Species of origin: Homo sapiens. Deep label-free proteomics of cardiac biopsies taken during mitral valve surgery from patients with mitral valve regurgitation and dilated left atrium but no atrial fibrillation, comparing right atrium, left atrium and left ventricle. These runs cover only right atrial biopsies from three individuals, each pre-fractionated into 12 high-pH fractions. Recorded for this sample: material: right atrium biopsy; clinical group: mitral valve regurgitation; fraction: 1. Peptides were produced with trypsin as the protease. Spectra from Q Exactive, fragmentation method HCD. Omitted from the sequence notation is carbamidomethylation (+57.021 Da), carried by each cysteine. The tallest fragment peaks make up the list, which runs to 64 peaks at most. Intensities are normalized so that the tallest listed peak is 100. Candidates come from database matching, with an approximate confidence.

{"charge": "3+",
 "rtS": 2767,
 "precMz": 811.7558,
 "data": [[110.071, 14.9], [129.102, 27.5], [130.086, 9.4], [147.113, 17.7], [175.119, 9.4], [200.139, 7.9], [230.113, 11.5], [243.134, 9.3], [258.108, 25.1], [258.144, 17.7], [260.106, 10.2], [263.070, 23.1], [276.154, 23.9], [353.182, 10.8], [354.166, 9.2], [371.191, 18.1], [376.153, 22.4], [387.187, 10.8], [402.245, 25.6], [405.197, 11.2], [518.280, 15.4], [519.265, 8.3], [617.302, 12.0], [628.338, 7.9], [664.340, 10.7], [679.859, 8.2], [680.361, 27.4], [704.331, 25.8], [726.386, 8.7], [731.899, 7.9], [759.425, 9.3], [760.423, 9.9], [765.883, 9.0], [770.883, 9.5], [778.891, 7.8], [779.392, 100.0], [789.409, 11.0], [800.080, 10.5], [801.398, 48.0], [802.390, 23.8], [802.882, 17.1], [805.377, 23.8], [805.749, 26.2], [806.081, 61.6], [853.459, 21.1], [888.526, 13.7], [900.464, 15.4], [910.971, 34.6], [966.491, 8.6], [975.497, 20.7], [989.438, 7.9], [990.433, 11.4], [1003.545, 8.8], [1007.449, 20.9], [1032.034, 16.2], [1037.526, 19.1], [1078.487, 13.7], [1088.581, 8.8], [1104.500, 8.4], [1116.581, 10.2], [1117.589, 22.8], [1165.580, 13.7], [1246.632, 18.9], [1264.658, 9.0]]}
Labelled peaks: 806.081 -> precursor-NH3(3+), 801.398 -> y(7), 910.971 -> y(16)(2+), 805.749 -> precursor-H2O(3+), 402.245 -> y(4), 258.108 -> b(2), 853.459 -> y(15)(2+), 975.497 -> y(17)(2+), 1037.526 -> y(9), 1246.632 -> y(11)-H2O, 371.191 -> b(3), 1032.034 -> y(18)(2+), 900.464 -> y(8), 110.071 -> imm H, 1165.580 -> y(10), 230.113 -> a(2), 789.409 -> y(14)(2+), 353.182 -> b(3)-H2O, 664.340 -> y(6), 175.119 -> y(1), 243.134 -> EI internal, 354.166 -> b(3)-NH3, 1264.658 -> y(11), 1088.581 -> y(19)(2+), 966.491 -> y(17)-H2O(2+), 519.265 -> y(9)(2+), 731.899 -> y(13)(2+)
What it could be:
  QEILEN(+0.98)KDVVVQHVHFDGLGR (98%)
Share of listed intensity explained: 44%
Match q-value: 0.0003
Protein's organism: Homo sapiens
Observed mass: 2432.246 Da
Residues the ladder does not order: Q1-E2, F16-D17, G18-G20